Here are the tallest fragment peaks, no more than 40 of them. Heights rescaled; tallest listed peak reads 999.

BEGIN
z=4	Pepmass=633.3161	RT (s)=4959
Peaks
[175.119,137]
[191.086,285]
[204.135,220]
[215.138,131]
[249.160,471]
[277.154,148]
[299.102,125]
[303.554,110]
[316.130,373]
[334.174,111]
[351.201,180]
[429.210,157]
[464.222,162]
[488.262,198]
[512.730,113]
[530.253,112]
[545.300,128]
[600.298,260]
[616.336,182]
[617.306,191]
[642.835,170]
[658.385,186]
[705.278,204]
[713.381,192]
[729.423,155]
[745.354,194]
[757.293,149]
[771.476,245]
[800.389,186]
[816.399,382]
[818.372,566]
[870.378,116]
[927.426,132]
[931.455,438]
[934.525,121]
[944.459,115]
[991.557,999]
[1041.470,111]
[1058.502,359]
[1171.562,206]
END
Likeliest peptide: SMGGKEDLIWELLNQAQEHFGK, 0.99
Modified residues: none; Intensity explained: 52%; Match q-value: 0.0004; Protein match: Serotransferrin (TF, P02787); Precursor neutral mass: 2529.235 Da; Order taken from the database: S1-D7, W10-E11, G21-K22
Ions assigned: {"y2+": 204.135, "y3+": 351.201, "y4+": 488.262, "y5+": 617.306, "y6+": 745.354, "y7+": 816.399, "y8+": 944.459, "y9+": 1058.502, "y11++": 642.835, "y13++": 800.389, "b7+": 705.278, "b8+": 818.372, "b9+": 931.455, "y3-NH3+": 334.174, "y8-NH3+": 927.426, "y8-NH3++": 464.222, "y9-NH3+": 1041.470, "a2+": 191.086, "int(WE)": 316.130, "int(IWE)": 429.210}

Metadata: Species of origin: Homo sapiens. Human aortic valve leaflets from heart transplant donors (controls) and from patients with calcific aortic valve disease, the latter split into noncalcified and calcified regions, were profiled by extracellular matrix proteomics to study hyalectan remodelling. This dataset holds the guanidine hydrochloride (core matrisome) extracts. Conditions of this sample: material: aortic valve leaflet; extract: 4 M guanidine hydrochloride extract (core matrisome), deglycosylated. Digest: trypsin. These are HCD spectra acquired on Q Exactive HF.